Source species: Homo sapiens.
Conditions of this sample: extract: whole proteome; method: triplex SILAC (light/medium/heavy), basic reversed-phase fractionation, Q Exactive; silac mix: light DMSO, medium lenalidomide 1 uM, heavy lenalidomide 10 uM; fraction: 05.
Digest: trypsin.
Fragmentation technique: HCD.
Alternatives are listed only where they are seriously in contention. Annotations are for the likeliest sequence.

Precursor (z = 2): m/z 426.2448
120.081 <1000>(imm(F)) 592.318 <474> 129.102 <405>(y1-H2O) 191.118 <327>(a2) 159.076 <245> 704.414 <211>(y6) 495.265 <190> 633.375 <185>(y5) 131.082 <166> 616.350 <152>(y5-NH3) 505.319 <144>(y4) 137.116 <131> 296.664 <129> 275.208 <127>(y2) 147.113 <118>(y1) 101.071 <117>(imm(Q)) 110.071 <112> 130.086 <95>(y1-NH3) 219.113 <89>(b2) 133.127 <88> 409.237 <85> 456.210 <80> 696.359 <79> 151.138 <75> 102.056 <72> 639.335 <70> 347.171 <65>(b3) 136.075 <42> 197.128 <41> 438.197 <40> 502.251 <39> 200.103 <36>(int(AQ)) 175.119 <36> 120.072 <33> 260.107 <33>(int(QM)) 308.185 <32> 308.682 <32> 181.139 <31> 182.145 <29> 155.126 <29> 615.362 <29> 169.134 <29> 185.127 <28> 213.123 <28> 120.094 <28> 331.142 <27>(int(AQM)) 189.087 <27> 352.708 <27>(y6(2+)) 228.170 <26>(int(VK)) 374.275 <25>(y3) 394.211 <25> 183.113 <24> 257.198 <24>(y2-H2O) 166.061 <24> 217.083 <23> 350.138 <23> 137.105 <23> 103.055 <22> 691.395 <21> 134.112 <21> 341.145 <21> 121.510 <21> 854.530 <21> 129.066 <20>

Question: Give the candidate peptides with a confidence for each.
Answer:
1. FAQMVKK (confidence 0.99)

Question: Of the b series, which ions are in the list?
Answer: b2 and b3.

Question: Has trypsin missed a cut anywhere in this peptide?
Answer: 1 altogether: after K6.

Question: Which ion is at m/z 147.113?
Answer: That peak, m/z 147.113, is y1: the last residue (K), charge 1+.